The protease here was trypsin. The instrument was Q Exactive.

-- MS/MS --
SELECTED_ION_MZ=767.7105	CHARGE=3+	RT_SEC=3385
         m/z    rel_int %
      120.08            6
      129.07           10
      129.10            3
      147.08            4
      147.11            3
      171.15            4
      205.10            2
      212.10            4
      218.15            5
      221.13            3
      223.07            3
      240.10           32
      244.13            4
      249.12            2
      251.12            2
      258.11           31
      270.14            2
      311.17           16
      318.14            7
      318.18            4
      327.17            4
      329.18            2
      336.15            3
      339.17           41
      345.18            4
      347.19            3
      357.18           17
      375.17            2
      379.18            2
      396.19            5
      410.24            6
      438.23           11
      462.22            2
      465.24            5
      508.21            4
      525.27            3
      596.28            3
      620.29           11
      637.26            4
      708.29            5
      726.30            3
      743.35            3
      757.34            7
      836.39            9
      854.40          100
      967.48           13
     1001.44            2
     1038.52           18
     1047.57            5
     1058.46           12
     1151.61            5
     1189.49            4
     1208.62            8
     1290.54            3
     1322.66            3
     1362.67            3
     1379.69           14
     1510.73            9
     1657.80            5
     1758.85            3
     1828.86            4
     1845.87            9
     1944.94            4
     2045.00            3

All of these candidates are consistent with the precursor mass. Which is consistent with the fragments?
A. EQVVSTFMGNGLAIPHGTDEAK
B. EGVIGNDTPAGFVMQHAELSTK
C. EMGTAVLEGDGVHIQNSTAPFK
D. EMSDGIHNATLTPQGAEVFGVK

(A)
b and y ions that find a matching peak: 21 for A, 2 for B, 1 for C and 1 for D.

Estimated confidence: 99%
Fragment ions:
mz,ion
147.11,y1
218.15,y2
347.19,y3
462.22,y4
620.29,y6
757.34,y7
379.18,y7++
854.40,y8
967.48,y9
1038.52,y10
1151.61,y11
1208.62,y12
1322.66,y13
1379.69,y14
1510.73,y15
1657.80,y16
1758.85,y17
1845.87,y18
1944.94,y19
258.11,b2
357.18,b3
129.10,y1-H2O
836.39,y8-H2O
1362.67,y14-NH3
1828.86,y18-NH3
240.10,b2-H2O
339.17,b3-H2O
438.23,b4-H2O
525.27,b5-H2O
329.18,a3
221.13,TF-CO internal
249.12,TF internal
318.14,STF-H2O internal
336.15,STF internal
508.21,PHGTD internal
637.26,PHGTDE internal
120.08,Imm-F